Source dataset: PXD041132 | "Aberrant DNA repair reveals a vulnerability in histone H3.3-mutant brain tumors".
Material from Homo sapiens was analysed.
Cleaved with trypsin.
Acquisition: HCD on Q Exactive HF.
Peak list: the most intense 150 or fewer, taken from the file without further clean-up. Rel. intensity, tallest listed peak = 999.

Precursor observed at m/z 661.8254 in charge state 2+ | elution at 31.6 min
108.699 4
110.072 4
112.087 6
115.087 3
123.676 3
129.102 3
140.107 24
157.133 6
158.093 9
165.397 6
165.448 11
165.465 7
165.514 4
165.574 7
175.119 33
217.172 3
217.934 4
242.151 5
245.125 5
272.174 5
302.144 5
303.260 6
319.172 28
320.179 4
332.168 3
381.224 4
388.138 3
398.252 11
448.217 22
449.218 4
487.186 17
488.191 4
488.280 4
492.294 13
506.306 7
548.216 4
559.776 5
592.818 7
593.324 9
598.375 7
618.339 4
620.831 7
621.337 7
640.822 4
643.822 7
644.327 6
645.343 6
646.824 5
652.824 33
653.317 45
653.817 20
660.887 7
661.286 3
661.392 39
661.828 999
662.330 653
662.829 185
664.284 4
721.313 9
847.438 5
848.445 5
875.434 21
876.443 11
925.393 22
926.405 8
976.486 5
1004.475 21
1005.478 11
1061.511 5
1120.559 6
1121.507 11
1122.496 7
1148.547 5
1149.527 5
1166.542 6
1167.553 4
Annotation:
  175.119 y1+ +R
  319.172 y3+ +GS
  448.217 y4+ +E
  664.284 y6+ +SE
  721.313 y7+ +G
  925.393 y9+ +GF
  242.151 b2+ +K[Propionyl]G
  398.252 b3+ +R
  875.434 b8+
  1004.475 b9+ +E
  1061.511 b10+ +G
  1148.547 b11+ +S
  158.093 y1-NH3+
  245.125 y2-NH3+
  302.144 y3-NH3+
  1121.507 y11-NH3+
  381.224 b3-NH3+
  157.133 a1+
  847.438 a8+
  976.486 a9+
  652.824 parent-H2O++
  653.317 parent-NH3++
  661.828 parent++
  112.087 Imm-R-NH3
  449.218 y4+ M+1
  653.817 parent-NH3++ M+1
  662.330 parent++ M+1
  662.829 parent++ M+2
  848.445 a8+ M+1
  876.443 b8+ M+1
  926.405 y9+ M+1
  1005.478 b9+ M+1
Sequences that fit: {"K[Propionyl]GRGFGSEEGSR": 0.70, "[Propionyl]-KGRGFGSEEGSR": 0.20}
Protein match: RNA-binding protein 8A (RBM8A, Q9Y5S9)
Location: 36-47
Species: Homo sapiens